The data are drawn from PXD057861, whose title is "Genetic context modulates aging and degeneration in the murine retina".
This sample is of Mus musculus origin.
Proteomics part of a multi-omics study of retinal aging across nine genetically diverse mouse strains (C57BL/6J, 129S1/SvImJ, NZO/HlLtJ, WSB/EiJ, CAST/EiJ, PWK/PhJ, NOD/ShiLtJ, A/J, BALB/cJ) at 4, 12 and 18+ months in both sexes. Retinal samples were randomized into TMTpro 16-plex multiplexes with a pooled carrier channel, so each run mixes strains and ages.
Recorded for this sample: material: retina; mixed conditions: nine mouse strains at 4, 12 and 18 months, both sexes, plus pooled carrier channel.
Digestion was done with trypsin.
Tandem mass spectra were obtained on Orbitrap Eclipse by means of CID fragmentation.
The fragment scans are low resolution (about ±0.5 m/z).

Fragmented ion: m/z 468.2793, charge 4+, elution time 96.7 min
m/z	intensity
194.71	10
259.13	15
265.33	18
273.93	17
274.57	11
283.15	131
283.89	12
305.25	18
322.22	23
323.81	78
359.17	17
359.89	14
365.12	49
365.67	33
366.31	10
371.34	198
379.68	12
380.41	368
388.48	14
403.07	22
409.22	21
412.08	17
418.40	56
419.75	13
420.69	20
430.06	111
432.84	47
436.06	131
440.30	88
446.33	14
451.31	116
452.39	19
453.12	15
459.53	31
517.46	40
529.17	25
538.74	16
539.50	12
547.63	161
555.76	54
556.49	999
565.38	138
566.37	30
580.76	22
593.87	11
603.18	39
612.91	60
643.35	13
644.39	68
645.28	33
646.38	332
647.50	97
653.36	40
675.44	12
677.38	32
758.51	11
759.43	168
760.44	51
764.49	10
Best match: [TMTpro]-IVEIPFNSTNK[TMTpro] 0.99
PTMs: a TMTpro tag on the N-terminus and a TMTpro tag on K11
Calculated monoisotopic mass: 1869.0857 Da
Protein: Sodium/potassium-transporting ATPase subunit alpha-1 (Atp1a1, Q8VDN2)
Protein positions: 477-487
Measured neutral mass: 1869.088 Da
Stretches of unproven order: P5-T9
Peak assignments:
- 283.15: y2 2+
- 380.41: b4 2+
- 418.40: b1
- 451.31: y1
- 452.39: y1 13C
- 517.46: b2
- 556.49: y7 2+
- 565.38: y2
- 566.37: y2 13C
- 612.91: y8 2+
- 644.39: b9-H2O 2+
- 646.38: b3
- 647.50: b3 13C
- 653.36: b9 2+
- 677.38: y9 2+
- 759.43: b4
- 760.44: b4 13C